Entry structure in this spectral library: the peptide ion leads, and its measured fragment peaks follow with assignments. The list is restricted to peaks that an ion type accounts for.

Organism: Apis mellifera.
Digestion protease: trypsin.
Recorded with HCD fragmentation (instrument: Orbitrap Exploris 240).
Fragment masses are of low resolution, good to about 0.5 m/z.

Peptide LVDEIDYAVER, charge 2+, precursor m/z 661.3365
136.21:326 (imm(Y))
175.22:316 (y1)
185.31:999 (a2)
195.16:213 (b2-H2O)
213.23:269 (b2)
310.27:150 (b3-H2O or y5-H2O++)
328.22:129 (b3)
457.20:142 (b4)
474.30:144 (y4)
637.36:325 (y5)
752.40:215 (y6)
1109.60:108 (y9)
Posterior probability: 99%

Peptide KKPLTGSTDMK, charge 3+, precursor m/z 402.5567
129.23:999 (b2++ or y1-H2O)
147.16:519 (y1)
240.24:184 (b2-NH3)
278.21:491 (y2)
393.18:169 (y3)
Posterior probability: 99%